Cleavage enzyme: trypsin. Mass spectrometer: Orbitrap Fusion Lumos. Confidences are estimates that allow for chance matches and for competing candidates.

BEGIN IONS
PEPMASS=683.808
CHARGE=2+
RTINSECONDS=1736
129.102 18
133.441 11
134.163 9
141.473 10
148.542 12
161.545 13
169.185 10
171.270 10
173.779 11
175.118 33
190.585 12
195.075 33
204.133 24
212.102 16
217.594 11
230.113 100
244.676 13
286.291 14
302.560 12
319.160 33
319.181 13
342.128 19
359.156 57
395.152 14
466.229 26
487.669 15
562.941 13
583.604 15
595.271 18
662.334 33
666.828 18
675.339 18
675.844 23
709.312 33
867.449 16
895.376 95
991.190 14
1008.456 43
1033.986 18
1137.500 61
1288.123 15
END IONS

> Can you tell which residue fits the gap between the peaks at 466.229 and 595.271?
Spacing 129.042 -> glutamate (E), residue mass 129.043.

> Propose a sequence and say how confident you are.
1. TQELGENEFDGK (high)

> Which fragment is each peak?
129.10 (y_1-H2O); 204.13 (y_2); 212.10 (b_2-H2O); 230.11 (b_2); 319.16 (y_3); 342.13 (b_3-NH3); 359.16 (b_3); 466.23 (y_4); 595.27 (y_5); 709.31 (y_6); 895.38 (y_8); 1008.46 (y_9); 1137.50 (y_10)

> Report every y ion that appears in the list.
y2, y3, y4, y5, y6, y8, y9 and y10.

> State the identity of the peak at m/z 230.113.
Ion: b_2. m/z: 230.113. Corresponds to the first 2 residues (TQ), charge 1+.

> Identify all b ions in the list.
b2 and b3.

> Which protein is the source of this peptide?
DUF1569 domain-containing protein (Fjoh_2738, A5FGA6), residues 114 to 125.